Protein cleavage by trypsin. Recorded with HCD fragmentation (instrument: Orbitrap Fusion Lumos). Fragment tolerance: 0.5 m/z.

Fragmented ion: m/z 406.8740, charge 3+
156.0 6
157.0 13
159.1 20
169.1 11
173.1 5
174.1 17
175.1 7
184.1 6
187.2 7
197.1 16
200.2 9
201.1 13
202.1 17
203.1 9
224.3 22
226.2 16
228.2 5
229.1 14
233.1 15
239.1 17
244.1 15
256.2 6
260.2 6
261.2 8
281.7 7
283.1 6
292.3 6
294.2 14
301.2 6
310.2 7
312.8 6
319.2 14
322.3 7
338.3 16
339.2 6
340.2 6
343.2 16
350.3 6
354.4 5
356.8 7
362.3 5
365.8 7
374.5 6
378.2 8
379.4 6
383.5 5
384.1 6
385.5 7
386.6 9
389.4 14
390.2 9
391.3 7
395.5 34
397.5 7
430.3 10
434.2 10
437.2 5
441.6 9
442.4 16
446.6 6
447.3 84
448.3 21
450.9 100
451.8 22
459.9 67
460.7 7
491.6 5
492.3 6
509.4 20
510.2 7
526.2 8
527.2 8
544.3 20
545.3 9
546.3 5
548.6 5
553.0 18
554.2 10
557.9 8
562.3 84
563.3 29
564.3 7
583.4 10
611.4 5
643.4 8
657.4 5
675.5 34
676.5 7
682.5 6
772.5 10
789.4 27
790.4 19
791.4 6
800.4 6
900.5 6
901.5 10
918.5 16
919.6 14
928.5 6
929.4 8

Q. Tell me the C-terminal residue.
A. K, that is, lysine.

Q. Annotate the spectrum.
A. 390.2 is y3 | 447.3 is y4 | 224.3 is y4²⁺ | 562.3 is y5 | 281.7 is y5²⁺ | 675.5 is y6 | 338.3 is y6²⁺ | 226.2 is y6³⁺ | 789.4 is y7 | 395.5 is y7²⁺ | 918.5 is y8 | 459.9 is y8²⁺ | 509.4 is y9²⁺ | 553.0 is y10²⁺ | 202.1 is b2 | 301.2 is b3 | 544.3 is b5 | 657.4 is b6 | 901.5 is y8-NH3 | 450.9 is y8-H2O²⁺ | 184.1 is b2-H2O | 174.1 is a2 | 430.3 is b4 or y4-NH3 | 772.5 is b7 or y7-NH3 | 448.3 is y4 isotope | 545.3 is b5 isotope | 563.3 is y5 isotope | 676.5 is y6 isotope

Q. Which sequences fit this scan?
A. NSVENLDGSRK (0.99)

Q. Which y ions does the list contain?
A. y3, y4, y5, y6, y7, y8, y9 and y10.

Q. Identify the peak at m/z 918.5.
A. The ion y8 gives the peak at m/z 918.5; it corresponds to the last 8 residues (ENLDGSRK), charge 1+.